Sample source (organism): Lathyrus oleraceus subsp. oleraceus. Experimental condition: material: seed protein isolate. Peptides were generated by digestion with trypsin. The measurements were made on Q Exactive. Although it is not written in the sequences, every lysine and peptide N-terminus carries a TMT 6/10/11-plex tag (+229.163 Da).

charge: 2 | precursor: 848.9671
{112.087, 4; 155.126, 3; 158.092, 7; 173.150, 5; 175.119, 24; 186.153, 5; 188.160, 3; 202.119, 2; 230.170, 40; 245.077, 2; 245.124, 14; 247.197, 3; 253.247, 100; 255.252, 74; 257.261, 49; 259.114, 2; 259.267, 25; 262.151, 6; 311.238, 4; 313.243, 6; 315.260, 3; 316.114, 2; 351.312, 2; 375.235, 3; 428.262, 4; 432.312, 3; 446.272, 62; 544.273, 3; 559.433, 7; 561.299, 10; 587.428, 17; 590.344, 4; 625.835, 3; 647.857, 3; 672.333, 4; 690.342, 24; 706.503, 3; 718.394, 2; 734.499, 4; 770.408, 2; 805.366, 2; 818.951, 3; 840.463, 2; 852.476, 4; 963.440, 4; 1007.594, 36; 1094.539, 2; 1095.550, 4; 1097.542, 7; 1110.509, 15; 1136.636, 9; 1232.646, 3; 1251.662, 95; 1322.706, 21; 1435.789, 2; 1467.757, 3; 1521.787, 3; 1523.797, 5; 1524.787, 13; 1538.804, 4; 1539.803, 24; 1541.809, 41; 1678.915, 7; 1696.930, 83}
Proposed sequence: KFGTDEDALSR, probability 0.99
Molecular formula: C68[13C]8H123N17[15N]2O24 | Calculated mass: 1695.9197 Da | Mass error: -0.1 ppm | Share of listed intensity explained: 54% | Bonds covered: 9 of 10 | Species: Pisum sativum | Neutral mass: 1695.920 Da | Order not fixed by the main ion series: G3-T4
Peak labels: 112.087 Imm-R-NH3 | 158.092 y1-NH3 | 175.119 y1 | 230.170 intact tag | 245.077 internal DE | 245.124 y2-NH3 | 262.151 y2 | 316.114 internal EDA | 375.235 y3 | 428.262 y4-H2O | 446.272 y4 | 544.273 y5-NH3 | 559.433 a1 | 561.299 y5 | 587.428 b1 | 672.333 y6-H2O | 690.342 y6 | 706.503 a2 | 718.394 b9(2+) | 734.499 b2 | 805.366 y7 | 963.440 y9 | 1007.594 b5 | 1110.509 y10 | 1136.636 b6 | 1251.662 b7 | 1322.706 b8 | 1435.789 b9 | 1696.930 prec